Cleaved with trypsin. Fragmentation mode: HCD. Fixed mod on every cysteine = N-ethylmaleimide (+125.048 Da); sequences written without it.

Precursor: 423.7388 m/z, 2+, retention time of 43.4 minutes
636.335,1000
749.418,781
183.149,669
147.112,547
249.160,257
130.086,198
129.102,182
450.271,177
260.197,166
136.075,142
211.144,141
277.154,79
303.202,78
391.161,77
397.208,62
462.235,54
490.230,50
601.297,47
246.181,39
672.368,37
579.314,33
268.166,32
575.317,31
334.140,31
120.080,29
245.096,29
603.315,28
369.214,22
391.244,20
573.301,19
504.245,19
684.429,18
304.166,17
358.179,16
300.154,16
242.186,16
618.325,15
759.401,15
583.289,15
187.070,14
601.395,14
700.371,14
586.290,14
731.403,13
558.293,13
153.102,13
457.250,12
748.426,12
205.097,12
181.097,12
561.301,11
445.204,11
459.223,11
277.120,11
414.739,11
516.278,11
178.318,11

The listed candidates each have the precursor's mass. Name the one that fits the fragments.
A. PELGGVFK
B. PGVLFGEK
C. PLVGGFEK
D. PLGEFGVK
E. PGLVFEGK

D, PLGEFGVK.

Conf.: 0.99
Ions assigned: y1+ at 147.112, y2+ at 246.181, y3+ at 303.202, y4+ at 450.271, y5+ at 579.314, y6+ at 636.335, y7+ at 749.418, b2+ at 211.144, b3+ at 268.166, b4+ at 397.208, b6+ at 601.297, b7+ at 700.371, y1-H2O+ at 129.102, y1-NH3+ at 130.086, y5-H2O+ at 561.301, y6-H2O+ at 618.325, y7-H2O+ at 731.403, b6-H2O+ at 583.289, a2+ at 183.149, a4+ at 369.214, a6+ at 573.301, a7+ at 672.368, precursor-H2O++ at 414.739, int GE at 187.070, int FG at 205.097, int EF at 277.120, int LGE at 300.154, int FGV at 304.166, int GEF at 334.140, int GEFG at 391.161, imm F at 120.080